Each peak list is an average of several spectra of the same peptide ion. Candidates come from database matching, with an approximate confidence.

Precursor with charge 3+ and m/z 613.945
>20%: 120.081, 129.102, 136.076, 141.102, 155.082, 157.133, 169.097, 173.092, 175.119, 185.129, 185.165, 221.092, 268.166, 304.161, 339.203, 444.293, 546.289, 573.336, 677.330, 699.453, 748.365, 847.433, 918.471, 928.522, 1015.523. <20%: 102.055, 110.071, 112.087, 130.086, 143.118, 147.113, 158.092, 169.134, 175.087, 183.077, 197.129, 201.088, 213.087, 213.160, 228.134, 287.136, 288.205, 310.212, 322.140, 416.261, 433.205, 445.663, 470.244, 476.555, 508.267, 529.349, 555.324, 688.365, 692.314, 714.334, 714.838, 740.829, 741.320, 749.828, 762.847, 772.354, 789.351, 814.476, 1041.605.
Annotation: y1 +R = 175.12; y4 +GLV = 444.29; y5 +E = 573.34; y6 +D = 688.37; b2 +EA = 201.09; y1-NH3 = 158.09; y5-H2O = 555.32; y14-H2O++ = 762.85; b2-H2O = 183.08; a1 = 102.06; a2 = 173.09; R-NH3 immonium = 112.09
Top candidate: EAPDGVATEMLDEGLVR plus a potassium ion in place of a proton (+37.956 Da), site not determined (confidence 90%)
From protein: Exoribonuclease 2 (rnb, P30850); Protein positions: 173-189

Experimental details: The sample was taken from Escherichia coli. Fragmentation was carried out by HCD.